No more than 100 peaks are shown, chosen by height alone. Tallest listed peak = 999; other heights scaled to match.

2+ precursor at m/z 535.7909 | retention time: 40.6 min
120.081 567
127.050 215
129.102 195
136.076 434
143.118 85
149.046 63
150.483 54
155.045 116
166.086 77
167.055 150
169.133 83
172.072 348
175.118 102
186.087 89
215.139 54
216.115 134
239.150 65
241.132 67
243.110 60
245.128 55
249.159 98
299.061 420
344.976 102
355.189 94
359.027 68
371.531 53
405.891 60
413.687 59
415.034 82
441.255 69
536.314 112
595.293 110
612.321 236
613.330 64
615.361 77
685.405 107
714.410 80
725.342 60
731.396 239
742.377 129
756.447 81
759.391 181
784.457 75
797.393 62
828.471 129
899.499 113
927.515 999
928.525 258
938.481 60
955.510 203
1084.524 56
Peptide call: GNANVRFPVP (confidence 99%)
Chemical formula: C48H75N15O13
Monoisotopic mass: 1069.5669 Da
Precursor mass error: +0.3 ppm
Peptide ends: one end was not made by the enzyme
Peak assignments: Imm-F at 120.081, b2-17 at 155.045, b2 at 172.072, y2 at 215.139, b3 at 243.110, internal-ANVR at 441.255, b6-17 at 595.293, b6 at 612.321, b6 isotope at 613.330, y5 at 615.361, a7 at 731.396, b7 at 759.391, y7 at 828.471, a9 at 927.515, a9 isotope at 928.525, b9-17 at 938.481, b9 at 955.510

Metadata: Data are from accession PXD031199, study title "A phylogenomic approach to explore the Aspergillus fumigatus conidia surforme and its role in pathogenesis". Conditions of this sample: material: conidial surface peptides (trypsin shaving); medium: potato dextrose agar. Peptides were generated by digestion with trypsin. These spectra were measured on Q Exactive HF.